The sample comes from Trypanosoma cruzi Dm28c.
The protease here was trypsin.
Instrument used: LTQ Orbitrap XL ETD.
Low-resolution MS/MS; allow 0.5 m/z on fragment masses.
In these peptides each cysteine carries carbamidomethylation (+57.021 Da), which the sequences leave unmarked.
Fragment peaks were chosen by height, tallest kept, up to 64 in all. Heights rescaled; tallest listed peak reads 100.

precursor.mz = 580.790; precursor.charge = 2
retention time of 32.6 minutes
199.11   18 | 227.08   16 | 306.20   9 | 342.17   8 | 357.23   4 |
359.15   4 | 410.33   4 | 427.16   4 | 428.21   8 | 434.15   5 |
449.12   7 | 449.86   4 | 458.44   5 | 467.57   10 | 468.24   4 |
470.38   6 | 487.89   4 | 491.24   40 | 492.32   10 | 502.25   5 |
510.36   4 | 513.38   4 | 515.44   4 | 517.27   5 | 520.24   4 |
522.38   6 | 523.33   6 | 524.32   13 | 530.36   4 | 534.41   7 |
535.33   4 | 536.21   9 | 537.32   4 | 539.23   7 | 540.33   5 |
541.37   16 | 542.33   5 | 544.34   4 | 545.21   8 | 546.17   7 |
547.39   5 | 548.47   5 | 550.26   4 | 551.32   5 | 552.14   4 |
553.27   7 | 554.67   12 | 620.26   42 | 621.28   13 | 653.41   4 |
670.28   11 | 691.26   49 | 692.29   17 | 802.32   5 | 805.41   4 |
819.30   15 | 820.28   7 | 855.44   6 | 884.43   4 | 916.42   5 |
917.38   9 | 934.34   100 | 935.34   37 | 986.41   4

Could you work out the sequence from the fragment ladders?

The 2+ precursor ion, m/z 580.790, has neutral mass 1159.565 Da.

The y series is read from the C-terminus and starts from water plus a proton (19.018):
y2 306.20: +287.18 = a gap consistent with M + R, or T + W
y3 434.15: +127.95 = K/Q
y4 491.24: +57.09 = G
y5 620.26: +129.02 = E
y6 691.26: +71.00 = A
y7 819.30: +128.04 = K/Q
y8 934.34: +115.04 = D
Whole peptide (MH+) minus the last y ion: 226.23 = a gap consistent with E + P, or L/I + L/I

b series, read from the N-terminus, beginning at a proton (1.007):
b2 227.08: +226.07 = a gap consistent with E + P, or L/I + L/I
b3 342.17: +115.09 = D
b5 541.37: +199.20 = a gap consistent with A + K/Q
b6 670.28: +128.91 = E
b8 855.44: +185.16 = a gap consistent with A + N, or G + K/Q
b9 986.41: +130.97 = M
End of the b ladder to MH+ - H2O: 156.15 = R

Reading, N- to C-terminus: [gap 226.07]D(K/Q)AEG(K/Q)MR (unresolved stretches are given as masses).

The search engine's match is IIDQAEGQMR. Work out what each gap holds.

II accounts for the 226.07 gap (calc. 226.168).
The whole peptide comes to 1159.566 Da, against 1159.565 measured.

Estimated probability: 99%
Fragment matches:
306.20	y2 +MR
434.15	y3 +Q
491.24	y4 +G
620.26	y5 +E
691.26	y6 +A
819.30	y7 +Q
934.34	y8 +D
467.57	y8++
227.08	b2 +II
342.17	b3 +D
541.37	b5 +QA
670.28	b6 +E
855.44	b8 +GQ
986.41	b9 +M
802.32	y7-NH3
916.42	y8-H2O
917.38	y8-NH3
199.11	a2
524.32	y9++ or b5-NH3
492.32	y4 isotope
542.33	b5 isotope
621.28	y5 isotope
692.29	y6 isotope
820.28	y7 isotope
935.34	y8 isotope